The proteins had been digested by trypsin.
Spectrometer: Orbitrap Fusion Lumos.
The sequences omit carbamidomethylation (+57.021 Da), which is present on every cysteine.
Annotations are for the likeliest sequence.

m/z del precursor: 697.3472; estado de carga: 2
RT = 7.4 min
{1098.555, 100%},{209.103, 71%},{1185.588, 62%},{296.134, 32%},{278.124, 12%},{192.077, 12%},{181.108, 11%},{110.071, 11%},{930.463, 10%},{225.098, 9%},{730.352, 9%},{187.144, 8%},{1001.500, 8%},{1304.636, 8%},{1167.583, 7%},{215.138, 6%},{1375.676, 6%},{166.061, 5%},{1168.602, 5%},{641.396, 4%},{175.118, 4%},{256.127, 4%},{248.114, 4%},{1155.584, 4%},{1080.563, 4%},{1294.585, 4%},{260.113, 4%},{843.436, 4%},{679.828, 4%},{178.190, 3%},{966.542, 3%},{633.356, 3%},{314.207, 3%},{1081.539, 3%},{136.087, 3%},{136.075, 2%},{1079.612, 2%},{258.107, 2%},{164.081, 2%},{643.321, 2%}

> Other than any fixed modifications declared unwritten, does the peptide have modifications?
No, none.

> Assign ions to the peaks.
| m/z | ion |
|---|---|
| 175.118 | y1 |
| 643.321 | y5 |
| 730.352 | y6 |
| 843.436 | y7 |
| 930.463 | y8 |
| 1001.500 | y9 |
| 1098.555 | y10 |
| 1185.588 | y11 |
| 209.103 | b2 |
| 296.134 | b3 |
| 1081.539 | y10-NH3 |
| 1167.583 | y11-H2O |
| 1304.636 | y12-H2O |
| 278.124 | b3-H2O |
| 181.108 | a2 |
| 225.098 | int(HS) |
| 256.127 | int(SPA) |
| 110.071 | H immonium |
| 136.075 | Y immonium |

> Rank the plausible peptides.
AHSPASLSFASYR (very strong, 99%)

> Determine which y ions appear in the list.
y1, y5, y6, y7, y8, y9, y10 and y11.

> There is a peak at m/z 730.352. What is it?
m/z 730.352 is assigned as y6, that is, the last 6 residues (SFASYR), charge 1+.

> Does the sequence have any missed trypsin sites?
It has none.